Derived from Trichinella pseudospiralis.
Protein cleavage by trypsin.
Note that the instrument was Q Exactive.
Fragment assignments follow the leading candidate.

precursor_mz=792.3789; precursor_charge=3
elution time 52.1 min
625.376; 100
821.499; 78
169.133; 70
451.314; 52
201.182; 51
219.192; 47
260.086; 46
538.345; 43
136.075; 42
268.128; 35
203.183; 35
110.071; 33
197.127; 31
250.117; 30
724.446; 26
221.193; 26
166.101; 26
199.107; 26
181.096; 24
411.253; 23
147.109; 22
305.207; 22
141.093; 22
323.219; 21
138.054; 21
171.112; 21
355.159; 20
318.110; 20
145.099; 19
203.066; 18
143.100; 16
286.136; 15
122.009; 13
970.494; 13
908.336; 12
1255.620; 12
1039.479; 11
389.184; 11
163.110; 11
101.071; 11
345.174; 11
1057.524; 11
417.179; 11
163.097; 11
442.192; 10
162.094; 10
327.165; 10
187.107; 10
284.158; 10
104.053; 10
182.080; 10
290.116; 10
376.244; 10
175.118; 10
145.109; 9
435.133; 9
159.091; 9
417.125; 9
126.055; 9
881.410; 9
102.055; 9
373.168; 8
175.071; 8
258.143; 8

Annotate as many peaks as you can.
104.053 Imm-M | 175.071 a(2) | 203.066 b(2) | 258.143 int. GLS | 260.086 b(3) | 284.158 int. PVS | 286.136 int. DGL | 290.116 int. SMA | 318.110 int. AMD | 345.174 a(4) | 355.159 b(4)-H2O | 373.168 b(4) | 389.184 int. GLSM | 411.253 y(5)++ | 417.179 int. AMDV | 435.133 int. PTSC(+45.99) | 442.192 b(5)-H2O | 451.314 y(1) | 538.345 y(2) | 625.376 y(3) | 724.446 y(4) | 821.499 y(5) | 908.336 b(9) | 970.494 y(6) | 1057.524 y(7) | 1255.620 y(9)

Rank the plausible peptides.
1. SDGLSMAMDVLPTSC(+45.99)PVSSK(+304.21) (confidence 99%)

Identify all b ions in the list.
b2, b3, b4 and b9.

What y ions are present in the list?
y1, y2, y3, y4, y5, y6, y7 and y9.

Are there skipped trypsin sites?
Missed sites: 0.

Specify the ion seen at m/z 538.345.
m/z 538.345: y(2), the last 2 residues (SK), charge 1+.